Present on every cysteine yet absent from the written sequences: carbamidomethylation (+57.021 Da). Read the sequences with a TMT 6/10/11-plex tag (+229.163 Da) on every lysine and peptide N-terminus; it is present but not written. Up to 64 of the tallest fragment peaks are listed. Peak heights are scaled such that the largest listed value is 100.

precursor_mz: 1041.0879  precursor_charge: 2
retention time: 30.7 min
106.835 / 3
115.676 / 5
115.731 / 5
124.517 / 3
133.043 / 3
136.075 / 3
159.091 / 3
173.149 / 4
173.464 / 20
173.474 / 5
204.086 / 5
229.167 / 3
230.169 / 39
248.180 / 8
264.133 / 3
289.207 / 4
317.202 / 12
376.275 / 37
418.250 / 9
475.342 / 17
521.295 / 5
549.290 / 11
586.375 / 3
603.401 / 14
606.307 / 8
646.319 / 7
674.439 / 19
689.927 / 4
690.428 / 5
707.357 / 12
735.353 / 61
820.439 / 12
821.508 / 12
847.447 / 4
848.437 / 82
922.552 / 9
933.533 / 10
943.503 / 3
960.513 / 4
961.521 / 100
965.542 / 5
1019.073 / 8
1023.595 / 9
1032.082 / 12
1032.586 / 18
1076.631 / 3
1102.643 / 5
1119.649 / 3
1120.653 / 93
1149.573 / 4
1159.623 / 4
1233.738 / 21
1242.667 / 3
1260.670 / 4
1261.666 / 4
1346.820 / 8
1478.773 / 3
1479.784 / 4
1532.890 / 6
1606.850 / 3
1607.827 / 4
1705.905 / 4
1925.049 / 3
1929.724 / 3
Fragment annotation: y(1) = 376.28, y(2) = 475.34, y(3) = 603.40, y(4) = 674.44, y(5) = 821.51, y(6) = 922.55, y(7) = 1023.60, y(8) = 1120.65, y(9) = 1233.74, y(10) = 1346.82, y(12) = 1532.89, b(1) = 317.20, b(2) = 418.25, b(3) = 549.29, b(4) = 606.31, b(5) = 735.35, b(6) = 848.44, b(7) = 961.52, b(9) = 1159.62, b(10) = 1260.67, b(12) = 1478.77, b(14) = 1705.91, y(3)-NH3 = 586.38, y(8)-H2O = 1102.64, b(7)-H2O = 943.50, b(10)-H2O = 1242.67, a(1) = 289.21, a(3) = 521.30, a(5) = 707.36, a(6) = 820.44, p-H2O++ = 1032.08, internal PTTFAQ = 646.32, cleaved tag = 230.17, p-H2O++ iso1 = 1032.59, b(10) iso1 = 1261.67, b(12) iso1 = 1479.78
Plausible peptides:
1. STMGELLPTTFAQVK (prob. 99%)
Mods: only the fixed ones
Chemical formula: C88[13C]8H159N19[15N]2O27S
Precursor error: -1.5 ppm
Share of listed intensity explained: 83%
Backbone bonds with an ion: 14 of 14
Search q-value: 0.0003
Protein: YAG7-like dimerisation domain-containing protein (CTHT_0006480, G0RYF2)
Observed mass: 2080.161 Da
Residues the ladder does not order: none

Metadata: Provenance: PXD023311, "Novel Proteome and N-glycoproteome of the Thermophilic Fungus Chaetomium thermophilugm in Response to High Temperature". In terms of species, the sample is from Thermochaetoides thermophila. Experimental condition: strain: CGMCC 3.17990; material: mycelium; medium: CCM medium; time: 3 days growth; temperature: 30, 50 and 55 °C mixed in one TMT set; fraction: 18. The digesting enzyme was trypsin. Data were collected with HCD fragmentation on Q Exactive Plus.